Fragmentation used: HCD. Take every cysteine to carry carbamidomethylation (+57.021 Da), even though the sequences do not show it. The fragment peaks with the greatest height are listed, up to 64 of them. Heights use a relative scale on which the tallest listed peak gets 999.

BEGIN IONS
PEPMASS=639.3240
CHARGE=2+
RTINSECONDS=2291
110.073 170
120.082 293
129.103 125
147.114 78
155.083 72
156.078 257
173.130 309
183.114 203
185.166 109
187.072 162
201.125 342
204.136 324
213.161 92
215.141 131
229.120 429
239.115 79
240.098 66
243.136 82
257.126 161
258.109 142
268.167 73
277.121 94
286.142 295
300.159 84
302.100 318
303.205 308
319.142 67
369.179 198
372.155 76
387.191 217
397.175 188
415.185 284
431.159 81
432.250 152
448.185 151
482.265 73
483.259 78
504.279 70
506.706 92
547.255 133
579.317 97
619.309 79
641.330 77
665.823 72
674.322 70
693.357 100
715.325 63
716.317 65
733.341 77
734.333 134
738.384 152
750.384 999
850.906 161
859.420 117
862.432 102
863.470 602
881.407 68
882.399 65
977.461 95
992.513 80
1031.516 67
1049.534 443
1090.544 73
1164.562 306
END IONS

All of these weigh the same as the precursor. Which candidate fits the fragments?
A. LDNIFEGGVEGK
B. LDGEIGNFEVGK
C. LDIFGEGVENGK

LDGEIGNFEVGK (B).

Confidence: probable
Labelled peaks: 120.08 is immonium F, 129.10 is y1-H2O, 147.11 is y1, 187.07 is GE internal, 201.13 is a2, 204.14 is y2, 215.14 is EI-CO internal, 229.12 is b2, 243.14 is EI internal, 277.12 is FE internal, 286.14 is b3, 300.16 is GEI internal, 302.10 is DGE internal, 303.21 is y3, 319.14 is GNF internal, 387.19 is a4, 397.18 is b4-H2O, 415.19 is b4, 432.25 is y4, 448.19 is GNFE internal, 579.32 is y5, 693.36 is y6, 750.38 is y7, 863.47 is y8, 992.51 is y9, 1031.52 is y10-H2O, 1049.53 is y10, 1164.56 is y11